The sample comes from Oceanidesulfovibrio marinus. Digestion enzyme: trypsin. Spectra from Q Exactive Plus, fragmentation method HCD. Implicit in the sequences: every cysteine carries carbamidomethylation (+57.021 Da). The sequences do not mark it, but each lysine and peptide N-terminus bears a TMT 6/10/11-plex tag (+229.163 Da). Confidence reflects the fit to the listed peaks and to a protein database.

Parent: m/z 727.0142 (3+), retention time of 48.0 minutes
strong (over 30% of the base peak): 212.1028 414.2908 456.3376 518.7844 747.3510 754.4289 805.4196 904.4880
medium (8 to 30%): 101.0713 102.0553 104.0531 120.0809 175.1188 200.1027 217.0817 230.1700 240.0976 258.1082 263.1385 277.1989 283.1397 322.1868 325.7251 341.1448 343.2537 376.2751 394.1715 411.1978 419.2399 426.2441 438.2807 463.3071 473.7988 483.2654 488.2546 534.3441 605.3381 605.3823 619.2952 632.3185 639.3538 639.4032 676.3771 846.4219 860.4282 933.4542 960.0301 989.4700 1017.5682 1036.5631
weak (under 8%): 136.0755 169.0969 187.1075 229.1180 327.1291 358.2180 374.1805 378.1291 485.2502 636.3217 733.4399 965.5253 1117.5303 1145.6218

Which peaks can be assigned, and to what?
y1 +R (175.1188), y2 +F (322.1868), y3 +Y (485.2502), y4 +F (632.3185), y5²⁺ +D (374.1805), y6 +I (860.4282), y7 +E (989.4700), y8 +Q (1117.5303), b2 +EE (488.2546), b3 +M (619.2952), b4 +Q (747.3510), b5 +V (846.4219), b6 +S (933.4542), immonium Q (101.0713), immonium E (102.0553), immonium M (104.0531), immonium F (120.0809), immonium Y (136.0755), cleaved tag (230.1700)

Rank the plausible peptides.
1. EEMQVSEQEIDFYFR, 0.99

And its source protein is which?
Trigger factor (tig, A0A6P1ZGE1), residues 366 to 380.

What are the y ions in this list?
y1, y2, y3, y4, y5, y6, y7 and y8.